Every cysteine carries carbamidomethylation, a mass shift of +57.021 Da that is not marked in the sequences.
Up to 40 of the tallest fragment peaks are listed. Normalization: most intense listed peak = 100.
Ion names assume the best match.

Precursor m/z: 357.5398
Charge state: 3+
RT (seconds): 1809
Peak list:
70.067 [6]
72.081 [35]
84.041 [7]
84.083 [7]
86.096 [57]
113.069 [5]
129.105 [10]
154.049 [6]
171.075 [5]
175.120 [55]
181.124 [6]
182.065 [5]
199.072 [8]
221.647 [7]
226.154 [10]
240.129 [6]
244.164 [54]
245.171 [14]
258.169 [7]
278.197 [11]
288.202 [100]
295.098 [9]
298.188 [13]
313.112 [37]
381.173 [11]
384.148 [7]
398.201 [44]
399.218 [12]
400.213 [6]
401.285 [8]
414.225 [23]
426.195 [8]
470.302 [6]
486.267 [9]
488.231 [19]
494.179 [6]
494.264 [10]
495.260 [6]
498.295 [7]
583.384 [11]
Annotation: 244.164 = y2 +PK | 488.231 = y4 +ED | 486.267 = y8++ | 470.302 = b4 | 583.384 = b5 +L | 414.225 = b7++ +ED | 226.154 = y2-H2O | 70.067 = P immonium | 72.081 = V immonium | 86.096 = L/I immonium
Proposed peptide: VKELLEDPK, probability 90%
Molecular formula: C48H83N11O16 | Backbone bonds with an ion: 4 of 8 | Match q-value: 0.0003 | From protein: 2-oxo acid dehydrogenase subunit E2 (pdhC, I3R8Q8) | Position in protein: 487-495 | Observed mass: 1069.598 Da | Residues the ladder does not order: K2-L4, E6-D7, P8-K9

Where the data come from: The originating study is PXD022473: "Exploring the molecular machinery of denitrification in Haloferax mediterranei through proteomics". The specimen is from Haloferax mediterranei ATCC 33500. Sample conditions: strain: R-4 (ATCC 33500); material: membrane fraction (detergent micelles); genotype: wild type; treatment: anaerobic with 50 mM nitrate (denitrifying); time: 6 days anaerobic incubation; medium: 20% salt water with 0.5% yeast extract; extract: Triton X-100 solubilised membrane proteins; method: reversed-phase peptide LC, positive ESI QTOF, Auto MS/MS. Proteins were digested with trypsin. The fragments were produced by CID.